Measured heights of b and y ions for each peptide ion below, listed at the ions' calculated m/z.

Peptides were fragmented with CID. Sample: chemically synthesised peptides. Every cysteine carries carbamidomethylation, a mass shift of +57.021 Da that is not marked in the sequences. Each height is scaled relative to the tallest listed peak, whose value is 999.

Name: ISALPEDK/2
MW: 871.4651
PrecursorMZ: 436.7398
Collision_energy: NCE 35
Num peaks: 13
201.123 360 b2
244.621 10 y4(2+)
262.140 90 y2
272.160 120 b3
380.198 30 y7(2+)
385.245 280 b4
391.182 20 y3
488.235 579 y4
601.319 190 y5
611.340 70 b6
672.356 999 y6
726.367 20 b7
759.388 390 y7

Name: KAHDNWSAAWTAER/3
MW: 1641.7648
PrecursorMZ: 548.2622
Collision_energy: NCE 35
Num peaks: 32
175.119 30 y1
238.627 10 y4(2+)
304.162 70 y2
331.666 210 y5(2+)
337.198 20 b3
367.185 60 y6(2+)
375.199 380 y3
376.677 170 b6(2+)
402.704 40 y7(2+)
420.193 250 b7(2+)
452.225 60 b4
455.712 450 b8(2+)
476.246 769 y4
491.230 999 b9(2+)
539.259 220 y9(2+)
566.268 30 b5
584.270 500 b10(2+)
596.281 30 y10(2+)
634.794 509 b11(2+)
653.794 20 y11(2+)
662.326 879 y5
670.313 80 b12(2+)
722.324 30 y12(2+)
733.363 370 y6
734.834 210 b13(2+)
752.347 50 b6
757.842 20 y13(2+)
804.400 220 y7
839.379 60 b7
891.432 70 y8
910.417 120 b8
981.454 180 b9

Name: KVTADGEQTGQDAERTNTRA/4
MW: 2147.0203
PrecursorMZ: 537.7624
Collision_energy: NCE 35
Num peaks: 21
351.177 20 b7(2+)
406.866 20 y11(3+)
415.206 30 b8(2+)
440.548 30 y12(3+)
459.741 40 y8(2+)
465.730 70 b9(2+)
483.234 60 y13(3+)
494.241 20 b10(2+)
515.282 20 b5
517.255 50 y9(2+)
529.585 999 b15(3+)
558.270 10 b11(2+)
572.304 20 b6
581.284 60 y10(2+)
609.795 110 y11(2+)
634.964 30 b18(3+)
660.319 100 y12(2+)
701.346 40 b7
715.823 40 b14(2+)
724.348 40 y13(2+)
829.405 10 b8

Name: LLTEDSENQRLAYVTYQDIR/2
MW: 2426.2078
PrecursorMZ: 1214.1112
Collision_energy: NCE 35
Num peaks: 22
403.230 10 y3
694.352 40 y5
763.410 20 y12(2+)
795.400 70 y6
820.431 100 y13(2+)
884.952 20 y14(2+)
894.468 70 y7
928.469 999 y15(2+)
985.982 130 y16(2+)
1050.503 20 y17(2+)
1057.531 100 y8
1101.027 10 y18(2+)
1128.568 110 y9
1157.569 20 y19(2+)
1186.570 60 b10
1241.652 100 y10
1299.654 30 b11
1370.691 50 b12
1533.754 50 b13
1632.823 90 b14
1733.870 20 b15
1896.934 20 b16

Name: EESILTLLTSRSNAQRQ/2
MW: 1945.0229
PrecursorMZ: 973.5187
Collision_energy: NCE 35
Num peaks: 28
431.236 20 y3
502.273 20 y4
524.268 30 y9(2+)
616.316 30 y5
637.352 90 y11(2+)
673.340 10 b6
687.876 20 y12(2+)
703.348 100 y6
722.886 10 b13(2+)
744.418 40 y13(2+)
758.404 20 b14(2+)
786.424 20 b7
800.960 40 y14(2+)
822.434 40 b15(2+)
844.476 470 y15(2+)
859.449 30 y7
899.508 40 b8
900.484 659 b16(2+)
908.997 999 y16(2+)
946.481 60 y8
1047.529 10 y9
1160.613 10 y10
1243.689 60 b11
1330.721 20 b12
1444.764 40 b13
1487.829 20 y13
1515.801 30 b14
1643.860 40 b15

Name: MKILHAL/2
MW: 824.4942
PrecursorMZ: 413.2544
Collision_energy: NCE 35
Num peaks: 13
132.102 40 y1
203.139 110 y2
243.659 40 b4(2+)
260.143 300 b2
312.189 80 b5(2+)
340.198 300 y3
347.707 569 b6(2+)
373.227 150 b3
453.282 240 y4
486.311 130 b4
566.366 999 y5
623.370 200 b5
694.461 290 y6

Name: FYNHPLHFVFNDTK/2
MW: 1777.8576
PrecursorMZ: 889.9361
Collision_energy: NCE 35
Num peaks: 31
311.139 20 b2
363.187 30 y3
425.182 30 b3
477.230 60 y4
528.756 20 b8(2+)
562.241 210 b4
578.290 40 b9(2+)
609.319 40 y10(2+)
624.299 220 y5
651.825 30 b10(2+)
659.294 20 b5
677.849 120 y11(2+)
708.846 70 b11(2+)
723.367 130 y6
734.870 190 y12(2+)
766.359 380 b12(2+)
772.378 100 b6
816.883 270 b13(2+)
870.436 170 y7
909.437 130 b7
1007.495 180 y8
1056.505 160 b8
1120.579 70 y9
1155.573 290 b9
1217.631 999 y10
1302.642 120 b10
1354.690 70 y11
1416.685 70 b11
1468.733 20 y12
1531.712 410 b12
1632.759 20 b13